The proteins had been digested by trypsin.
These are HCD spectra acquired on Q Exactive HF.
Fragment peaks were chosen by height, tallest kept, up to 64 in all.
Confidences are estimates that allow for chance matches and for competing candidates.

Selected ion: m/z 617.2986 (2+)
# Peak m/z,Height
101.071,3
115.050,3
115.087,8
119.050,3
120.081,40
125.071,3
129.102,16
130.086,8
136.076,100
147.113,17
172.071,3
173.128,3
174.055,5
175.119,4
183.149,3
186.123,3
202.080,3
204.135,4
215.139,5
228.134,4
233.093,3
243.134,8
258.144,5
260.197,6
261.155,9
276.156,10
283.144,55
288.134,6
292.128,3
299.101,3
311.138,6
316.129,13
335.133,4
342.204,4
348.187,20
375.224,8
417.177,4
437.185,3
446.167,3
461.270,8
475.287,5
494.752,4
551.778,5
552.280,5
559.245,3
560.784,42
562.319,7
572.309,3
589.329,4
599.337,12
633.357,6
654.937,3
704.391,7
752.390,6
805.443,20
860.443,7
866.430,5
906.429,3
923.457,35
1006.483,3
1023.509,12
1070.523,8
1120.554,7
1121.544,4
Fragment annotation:
101.071 Imm-Q
115.050 int. GG
120.081 Imm-F
129.102 y1-H2O
130.086 y1-NH3
136.076 Imm-Y
147.113 y1
172.071 int. GN
186.123 y2-H2O
202.080 int. SGG
204.135 y2
258.144 int. ISG
261.155 y3
283.144 a2
292.128 int. YQ
311.138 b2
335.133 int. GNY
348.187 y4
461.270 y5
589.329 y6
752.390 y7
866.430 y8
906.429 y9-NH3
923.457 y9
1070.523 y10
Best match: YFGNYQISGGK [0.99]
PTMs: none
Error: +0.0 ppm
Explained intensity: 59%
Bonds covered: 10 of 10
Measured neutral mass: 1232.583 Da
Order not shown by the fragments: none